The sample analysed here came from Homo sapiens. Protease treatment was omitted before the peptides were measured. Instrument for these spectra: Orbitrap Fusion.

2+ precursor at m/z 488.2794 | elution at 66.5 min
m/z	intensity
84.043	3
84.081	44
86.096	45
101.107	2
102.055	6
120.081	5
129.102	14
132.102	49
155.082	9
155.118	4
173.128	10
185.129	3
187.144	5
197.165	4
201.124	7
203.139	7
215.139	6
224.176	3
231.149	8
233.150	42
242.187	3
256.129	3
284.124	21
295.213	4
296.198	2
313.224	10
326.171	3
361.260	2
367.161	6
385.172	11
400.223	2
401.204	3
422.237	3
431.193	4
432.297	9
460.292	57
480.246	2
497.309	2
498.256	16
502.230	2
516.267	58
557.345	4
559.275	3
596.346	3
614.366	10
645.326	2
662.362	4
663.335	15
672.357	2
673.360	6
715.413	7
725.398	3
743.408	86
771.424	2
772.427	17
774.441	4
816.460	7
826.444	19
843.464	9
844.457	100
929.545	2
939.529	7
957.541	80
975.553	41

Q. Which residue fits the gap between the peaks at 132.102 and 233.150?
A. Spacing 101.048 -> threonine (T), residue mass 101.048.

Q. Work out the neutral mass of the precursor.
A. (m/z − 1.00728) × 2 = 974.544 Da.

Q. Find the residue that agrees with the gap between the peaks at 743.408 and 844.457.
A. The distance between the peaks is 101.049, which fits the residue mass of threonine (T), 101.048.

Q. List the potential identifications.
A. KLAFPGETL
How sure: very high

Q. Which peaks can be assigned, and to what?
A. 84.043 immonium E-H2O; 84.081 immonium K-NH3; 86.096 immonium L/I; 101.107 a(1)+; 102.055 immonium E; 120.081 immonium F; 132.102 y(1)+; 155.082 int PG; 185.129 int LA; 215.139 y(2)-H2O+; 224.176 b(2)-H2O+; 233.150 y(2)+; 242.187 b(2)+; 284.124 int PGE; 295.213 b(3)-H2O+; 296.198 b(3)-NH3+; 313.224 b(3)+; 385.172 int PGET; 401.204 y(4)-H2O+; 431.193 int FPGE; 432.297 a(4)+; 460.292 b(4)+; 498.256 y(5)-H2O+; 516.267 y(5)+; 557.345 b(5)+; 614.366 b(6)+; 645.326 y(6)-H2O+; 663.335 y(6)+; 715.413 a(7)+; 725.398 b(7)-H2O+; 743.408 b(7)+; 816.460 a(8)+; 826.444 b(8)-H2O+; 844.457 b(8)+; 975.553 precursor+

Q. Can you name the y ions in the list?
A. y1, y2, y5 and y6.

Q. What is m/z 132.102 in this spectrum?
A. For m/z 132.102, the assignment is y(1)+: the last residue (L), charge 1+.

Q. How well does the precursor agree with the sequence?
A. The error is +0.6 ppm relative to the theoretical m/z of 488.2791.